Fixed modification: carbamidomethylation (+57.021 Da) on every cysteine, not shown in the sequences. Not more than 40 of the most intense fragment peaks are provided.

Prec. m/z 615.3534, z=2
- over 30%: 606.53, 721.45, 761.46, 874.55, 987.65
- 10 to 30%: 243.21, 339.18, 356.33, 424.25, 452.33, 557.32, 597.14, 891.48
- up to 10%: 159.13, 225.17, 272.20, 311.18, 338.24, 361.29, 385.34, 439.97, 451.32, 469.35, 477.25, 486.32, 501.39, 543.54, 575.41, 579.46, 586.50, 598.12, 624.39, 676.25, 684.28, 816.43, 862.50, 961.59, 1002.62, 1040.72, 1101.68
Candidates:
1. QNLLFGATIPR [high, 99%]
Molecular formula: C56H92N16O15; Theoretical neutral mass: 1228.6928 Da; Precursor error: -0.5 ppm; Share of listed intensity explained: 66%; Bond coverage: 8 of 10; Residues the ladder does not order: F5-G6, P10-R11
Peaks accounted for:
b(2)-H2O: 225.17
b(2): 243.21
y(2): 272.20
b(3)-H2O: 338.24
b(3)-NH3: 339.18
b(3): 356.33
y(3): 385.34
b(4)-H2O: 451.32
b(4)-NH3: 452.33
y(4): 486.32
y(5): 557.32
prec-H2O++: 606.53
y(7): 761.46
y(8): 874.55
y(9): 987.65
y(10): 1101.68

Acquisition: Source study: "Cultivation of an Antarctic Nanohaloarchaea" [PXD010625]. Sample conditions: run type: fraction series; organism: Candidatus Nanohaloarchaeum antarcticus with Halorubrum lacusprofundi (enrichment co-culture); material: cells (whole cell protein extract); extract: SDS-PAGE gel slice, in-gel trypsin digest; fraction: gel slice 95-175 kDa. Protease: trypsin. Instrument used: Orbitrap Fusion Lumos. Fragment m/z values are accurate only to about 0.5.